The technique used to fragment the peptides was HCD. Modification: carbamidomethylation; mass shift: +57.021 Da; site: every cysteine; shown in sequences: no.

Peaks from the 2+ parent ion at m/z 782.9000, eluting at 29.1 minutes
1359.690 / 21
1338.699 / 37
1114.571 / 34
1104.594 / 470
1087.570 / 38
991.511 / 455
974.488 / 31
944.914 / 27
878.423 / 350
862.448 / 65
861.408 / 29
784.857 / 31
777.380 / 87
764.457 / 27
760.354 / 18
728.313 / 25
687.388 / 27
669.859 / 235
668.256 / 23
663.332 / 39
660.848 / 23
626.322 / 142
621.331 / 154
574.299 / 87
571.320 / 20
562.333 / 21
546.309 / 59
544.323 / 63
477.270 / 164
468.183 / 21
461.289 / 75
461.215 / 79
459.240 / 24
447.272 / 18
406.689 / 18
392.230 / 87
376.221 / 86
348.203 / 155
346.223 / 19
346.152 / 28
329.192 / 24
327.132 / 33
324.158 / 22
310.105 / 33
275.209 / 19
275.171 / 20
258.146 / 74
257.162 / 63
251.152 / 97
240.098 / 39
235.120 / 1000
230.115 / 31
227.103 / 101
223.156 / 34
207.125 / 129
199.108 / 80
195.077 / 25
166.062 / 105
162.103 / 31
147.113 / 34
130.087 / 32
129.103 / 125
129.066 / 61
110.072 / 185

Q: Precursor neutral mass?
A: 1563.785 Da [(m/z − 1.00728) × 2].

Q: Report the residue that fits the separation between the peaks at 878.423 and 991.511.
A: They sit 113.088 apart, and that matches leucine or isoleucine (L/I) (residue mass 113.084).

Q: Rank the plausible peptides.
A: PEPHLLTNGETTQK - 90%

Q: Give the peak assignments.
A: imm(H) 110.072, y1-H2O+ 129.103, y1-NH3+ 130.087, y1+ 147.113, a2+ 199.108, int PH-CO 207.125, int HL-CO 223.156, b2+ 227.103, int TQ 230.115, int PH 235.120, int HL 251.152, y2-H2O+ 257.162, y2-NH3+ 258.146, y2+ 275.171, b3+ 324.158, int PHL 348.203, y3+ 376.221, b4+ 461.215, int PHLL 461.289, y4+ 477.270, a5+ 546.309, int PHLLT 562.333, b5+ 574.299, y11++ 621.331, y12-H2O++ 660.848, y6+ 663.332, y12++ 669.859, b6+ 687.388, y7-NH3+ 760.354, y7+ 777.380, y8-NH3+ 861.408, y8+ 878.423, y9-NH3+ 974.488, y9+ 991.511, y10-NH3+ 1087.570, y10+ 1104.594, y12+ 1338.699

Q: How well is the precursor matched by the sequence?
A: That is an error of -2.5 ppm, since the calculated m/z is 782.9019.

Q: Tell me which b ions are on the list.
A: b2, b3, b4, b5 and b6.